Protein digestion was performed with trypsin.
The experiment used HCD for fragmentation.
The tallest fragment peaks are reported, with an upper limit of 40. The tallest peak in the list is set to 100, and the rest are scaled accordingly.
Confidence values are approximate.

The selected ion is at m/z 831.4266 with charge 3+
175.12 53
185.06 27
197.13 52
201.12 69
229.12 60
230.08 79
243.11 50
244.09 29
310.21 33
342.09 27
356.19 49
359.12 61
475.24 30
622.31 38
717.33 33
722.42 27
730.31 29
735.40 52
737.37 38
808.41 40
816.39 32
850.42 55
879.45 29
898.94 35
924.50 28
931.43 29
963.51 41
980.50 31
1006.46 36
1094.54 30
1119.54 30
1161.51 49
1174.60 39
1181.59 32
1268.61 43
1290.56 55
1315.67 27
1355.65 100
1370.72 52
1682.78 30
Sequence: EVINQILGGNVSSSMIDLFYHR - 0.99
Molecular formula: C110H174N30O34S | Error: +2.0 ppm
Assignments: y1 = 175.12, y3 = 475.24, y4 = 622.31, y5 = 735.40, y6 = 850.42, y7 = 963.51, y8 = 1094.54, y9 = 1181.59, y10 = 1268.61, y11 = 1355.65, y15 = 1682.78, b2 = 229.12, a2 = 201.12, internal INQ = 356.19
Probable co-eluting peptide: DNEFMTADNYETEDVEEFHR/3 at m/z 831.01, with b2 = 230.08, b3 = 359.12, y5 = 717.33, y7 = 931.43, y9 = 1161.51, y10 = 1290.56